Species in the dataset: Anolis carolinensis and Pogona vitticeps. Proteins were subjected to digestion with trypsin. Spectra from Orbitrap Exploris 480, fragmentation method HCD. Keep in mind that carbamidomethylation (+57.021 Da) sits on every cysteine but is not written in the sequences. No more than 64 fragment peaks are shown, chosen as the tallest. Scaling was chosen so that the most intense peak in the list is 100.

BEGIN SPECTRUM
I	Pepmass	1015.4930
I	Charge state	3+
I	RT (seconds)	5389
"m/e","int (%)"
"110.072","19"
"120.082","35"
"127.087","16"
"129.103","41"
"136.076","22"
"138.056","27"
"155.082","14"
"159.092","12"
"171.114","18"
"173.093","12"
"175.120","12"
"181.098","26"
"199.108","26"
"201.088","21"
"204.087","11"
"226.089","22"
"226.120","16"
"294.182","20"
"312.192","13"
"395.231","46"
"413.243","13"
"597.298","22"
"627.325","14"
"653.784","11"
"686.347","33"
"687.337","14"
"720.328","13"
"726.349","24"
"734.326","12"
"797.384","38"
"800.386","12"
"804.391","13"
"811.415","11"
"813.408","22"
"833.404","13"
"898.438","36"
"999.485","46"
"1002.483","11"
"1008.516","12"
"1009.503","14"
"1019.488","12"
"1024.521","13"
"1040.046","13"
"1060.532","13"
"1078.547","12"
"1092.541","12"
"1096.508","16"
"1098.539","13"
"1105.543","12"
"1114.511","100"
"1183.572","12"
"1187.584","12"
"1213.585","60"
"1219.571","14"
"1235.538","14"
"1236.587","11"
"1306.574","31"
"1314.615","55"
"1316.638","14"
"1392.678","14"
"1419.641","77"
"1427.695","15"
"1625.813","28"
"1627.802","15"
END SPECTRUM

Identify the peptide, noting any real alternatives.
AEAEWFKEDEALPTLTVDTTAESSTFR (99%)

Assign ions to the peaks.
{"imm F": 120.082, "imm W": 159.092, "int(PT-CO)": 171.114, "a2": 173.093, "y1": 175.120, "int(PT-H2O)": 181.098, "int(PT)": 199.108, "b2": 201.088, "int(LPT-H2O)": 294.182, "int(LPT)": 312.192, "int(PTLT)": 413.243, "y5": 597.298, "b11++": 653.784, "y6": 726.349, "b6": 734.326, "y7": 797.384, "b14-H2O++": 800.386, "y15-H2O++": 804.391, "y15++": 813.408, "y8": 898.438, "y9": 999.485, "parent-H2O+++": 1009.503, "y10-H2O": 1096.508, "y10": 1114.511, "y11": 1213.585, "b10": 1235.538, "b11": 1306.574, "y12": 1314.615, "b12": 1419.641, "y13": 1427.695, "y15": 1625.813}

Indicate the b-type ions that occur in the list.
b2, b6, b10, b11 and b12.

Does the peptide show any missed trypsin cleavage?
Yes; the enzyme missed 1, after K7.